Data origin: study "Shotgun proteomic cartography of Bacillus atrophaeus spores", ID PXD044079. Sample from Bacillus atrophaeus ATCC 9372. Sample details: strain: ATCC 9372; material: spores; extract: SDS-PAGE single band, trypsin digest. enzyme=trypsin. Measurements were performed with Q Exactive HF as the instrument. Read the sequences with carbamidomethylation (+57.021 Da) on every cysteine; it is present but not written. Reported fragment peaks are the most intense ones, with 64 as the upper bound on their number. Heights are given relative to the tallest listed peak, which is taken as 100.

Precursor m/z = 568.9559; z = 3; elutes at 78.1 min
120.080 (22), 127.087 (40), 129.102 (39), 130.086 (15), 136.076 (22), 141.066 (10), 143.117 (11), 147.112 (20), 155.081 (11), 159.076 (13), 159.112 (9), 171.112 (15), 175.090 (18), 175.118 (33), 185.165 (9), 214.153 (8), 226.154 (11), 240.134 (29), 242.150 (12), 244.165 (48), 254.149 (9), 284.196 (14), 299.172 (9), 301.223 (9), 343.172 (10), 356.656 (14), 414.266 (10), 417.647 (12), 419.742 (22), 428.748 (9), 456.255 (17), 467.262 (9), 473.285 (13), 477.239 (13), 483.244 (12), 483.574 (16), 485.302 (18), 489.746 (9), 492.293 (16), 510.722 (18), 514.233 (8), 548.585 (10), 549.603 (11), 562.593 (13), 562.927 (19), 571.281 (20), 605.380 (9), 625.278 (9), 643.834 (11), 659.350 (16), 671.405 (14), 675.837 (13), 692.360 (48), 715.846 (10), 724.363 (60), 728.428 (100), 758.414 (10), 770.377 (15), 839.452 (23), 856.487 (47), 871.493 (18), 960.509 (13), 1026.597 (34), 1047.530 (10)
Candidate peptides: {"ASVPGVM[Oxidation]SHSMIFAVR": "80%", "ASVPGVMSHSM[Oxidation]IFAVR": "20%"}
Source protein: D-alanyl-aminopeptidase (BATR1942_04145, A0ABM5LVK0)
Organism: Bacillus atrophaeus
Neutral mass: 1703.846 Da
Fragment assignments for the first candidate: 175.12 -> y1 | 492.29 -> y4 | 605.38 -> y5 | 960.51 -> y8 | 675.84 -> y12++ | 724.36 -> y13++ | 483.24 -> y13+++ | 159.08 -> b2 | 643.83 -> y12-CH4SO++ | 692.36 -> y13-CH4SO++ | 715.85 -> y13-NH3++ | 141.07 -> b2-H2O | 240.13 -> b3-H2O | 120.08 -> F immonium | 483.57 -> y13+++ iso1